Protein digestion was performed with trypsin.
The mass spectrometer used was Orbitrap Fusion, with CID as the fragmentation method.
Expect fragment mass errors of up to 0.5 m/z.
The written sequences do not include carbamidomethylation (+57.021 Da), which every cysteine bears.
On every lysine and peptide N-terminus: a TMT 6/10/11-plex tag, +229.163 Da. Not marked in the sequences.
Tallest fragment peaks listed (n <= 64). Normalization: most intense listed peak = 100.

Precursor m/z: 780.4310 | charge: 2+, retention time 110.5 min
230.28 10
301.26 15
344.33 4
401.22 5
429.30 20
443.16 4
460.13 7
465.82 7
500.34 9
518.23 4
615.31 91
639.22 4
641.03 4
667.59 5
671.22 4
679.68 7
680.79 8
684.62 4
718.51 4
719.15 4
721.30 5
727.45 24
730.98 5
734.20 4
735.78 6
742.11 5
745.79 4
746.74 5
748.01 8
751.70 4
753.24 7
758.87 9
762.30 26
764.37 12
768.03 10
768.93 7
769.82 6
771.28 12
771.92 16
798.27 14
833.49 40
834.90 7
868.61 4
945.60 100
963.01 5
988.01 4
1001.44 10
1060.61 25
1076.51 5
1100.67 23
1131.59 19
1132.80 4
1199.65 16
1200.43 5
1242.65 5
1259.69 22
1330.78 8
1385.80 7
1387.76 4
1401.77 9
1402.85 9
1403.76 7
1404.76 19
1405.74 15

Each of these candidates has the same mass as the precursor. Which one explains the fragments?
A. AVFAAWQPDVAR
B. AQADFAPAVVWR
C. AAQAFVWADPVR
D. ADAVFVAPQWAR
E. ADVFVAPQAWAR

Option B. Matched b and y ion counts: 5 for A, 17 for B, 6 for C, 3 for D and 3 for E.

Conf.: secure, 99%
Labelled peaks:
301.26: b1
401.22: a2
429.30: b2
500.34: b3
615.31: b4
727.45: y6
762.30: b5
771.28: precursor-H2O++
833.49: b6
945.60: y8
1001.44: b8
1060.61: y9
1100.67: b9
1131.59: y10
1199.65: b10
1242.65: y11-NH3
1259.69: y11
1385.80: b11